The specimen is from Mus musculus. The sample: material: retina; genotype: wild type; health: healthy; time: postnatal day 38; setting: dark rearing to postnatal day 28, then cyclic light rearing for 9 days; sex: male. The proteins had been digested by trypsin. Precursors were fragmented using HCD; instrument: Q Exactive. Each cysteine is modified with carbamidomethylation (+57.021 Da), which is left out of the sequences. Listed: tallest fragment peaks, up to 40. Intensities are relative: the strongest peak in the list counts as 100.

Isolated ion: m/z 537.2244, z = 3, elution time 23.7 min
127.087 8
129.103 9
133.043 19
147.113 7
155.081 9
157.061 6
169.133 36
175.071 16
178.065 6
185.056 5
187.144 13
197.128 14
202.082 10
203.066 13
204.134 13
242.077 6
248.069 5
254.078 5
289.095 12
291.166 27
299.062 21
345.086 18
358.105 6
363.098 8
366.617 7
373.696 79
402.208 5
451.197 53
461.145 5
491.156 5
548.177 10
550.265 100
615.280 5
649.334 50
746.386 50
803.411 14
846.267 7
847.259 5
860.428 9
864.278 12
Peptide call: DSCQGDSGGPVVCSGK
Certainty: almost certain, 99%
Runners-up: none
Modifications: only the fixed ones
Mass error: +0.3 ppm
Measured neutral mass: 1608.651 Da
Order not fixed by the main ion series: D1-S2, D6-S7
Peak assignments: 127.087 = internal GP-CO, 129.103 = y1-H2O, 133.043 = immonium C(cam), 147.113 = y1, 155.081 = internal GP, 169.133 = internal PV-CO, 175.071 = a2, 185.056 = b2-H2O, 197.128 = internal PV, 202.082 = internal SGG, 203.066 = b2, 204.134 = y2, 248.069 = internal SC, 289.095 = internal CQ, 291.166 = y3, 345.086 = b3-H2O, 363.098 = b3, 373.696 = y7 2+, 402.208 = y8 2+, 451.197 = y4, 461.145 = internal CQGD, 491.156 = b4, 548.177 = b5, 550.265 = y5, 615.280 = y13-H2O 2+, 649.334 = y6, 746.386 = y7, 803.411 = y8, 846.267 = b9-H2O, 847.259 = b9-NH3, 860.428 = y9, 864.278 = b9